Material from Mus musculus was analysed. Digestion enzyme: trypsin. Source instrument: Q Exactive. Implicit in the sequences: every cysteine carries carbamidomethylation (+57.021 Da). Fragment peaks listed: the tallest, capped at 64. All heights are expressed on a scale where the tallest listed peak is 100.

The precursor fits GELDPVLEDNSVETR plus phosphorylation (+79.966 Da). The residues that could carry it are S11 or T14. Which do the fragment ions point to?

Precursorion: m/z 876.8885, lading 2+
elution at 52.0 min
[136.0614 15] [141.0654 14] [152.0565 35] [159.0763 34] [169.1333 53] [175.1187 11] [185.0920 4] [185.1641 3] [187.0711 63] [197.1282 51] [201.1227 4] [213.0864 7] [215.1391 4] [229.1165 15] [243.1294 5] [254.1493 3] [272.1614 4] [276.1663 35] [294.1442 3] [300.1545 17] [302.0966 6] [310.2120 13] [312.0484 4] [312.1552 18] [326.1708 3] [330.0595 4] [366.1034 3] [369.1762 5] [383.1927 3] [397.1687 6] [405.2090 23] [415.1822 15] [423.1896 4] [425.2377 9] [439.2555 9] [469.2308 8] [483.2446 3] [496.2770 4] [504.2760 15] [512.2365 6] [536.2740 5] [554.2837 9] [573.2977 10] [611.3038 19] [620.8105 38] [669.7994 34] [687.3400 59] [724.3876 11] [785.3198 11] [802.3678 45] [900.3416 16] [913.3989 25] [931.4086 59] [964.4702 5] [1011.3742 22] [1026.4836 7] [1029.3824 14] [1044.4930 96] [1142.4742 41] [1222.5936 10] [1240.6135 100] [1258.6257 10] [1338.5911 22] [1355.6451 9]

The assignment to S11 agrees with y2 at 276.1663, y3 at 405.2090 and y4 at 504.2760, while the assignment to T14 does not. The modification sits at S11, so the peptide is GELDPVLEDNS(ph)VETR.

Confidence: almost certain
Assignments: {"a2": 159.0763, "internal PV-CO": 169.1333, "y1": 175.1187, "internal DP-CO": 185.0920, "b2": 187.0711, "internal PV": 197.1282, "internal LD-CO": 201.1227, "internal DP": 213.0864, "internal LD": 229.1165, "a3": 272.1614, "y2": 276.1663, "b3": 300.1545, "internal PVL": 310.2120, "internal DPV": 312.1552, "internal LDP": 326.1708, "b4-H2O": 397.1687, "y3": 405.2090, "b4": 415.1822, "internal LDPV": 425.2377, "internal PVLE": 439.2555, "y4": 504.2760, "b5": 512.2365, "internal PVLED": 554.2837, "y5-H3PO4": 573.2977, "b6": 611.3038, "y11-H3PO4^2+": 620.8105, "y11^2+": 669.7994, "y6-H3PO4": 687.3400, "b7": 724.3876, "y6": 785.3198, "y7-H3PO4": 802.3678, "y7": 900.3416, "y8-H3PO4": 931.4086, "y8-H2O": 1011.3742, "y8": 1029.3824, "y9-H3PO4": 1044.4930, "y9": 1142.4742, "y11-H3PO4": 1240.6135, "y11": 1338.5911, "y12-H3PO4": 1355.6451}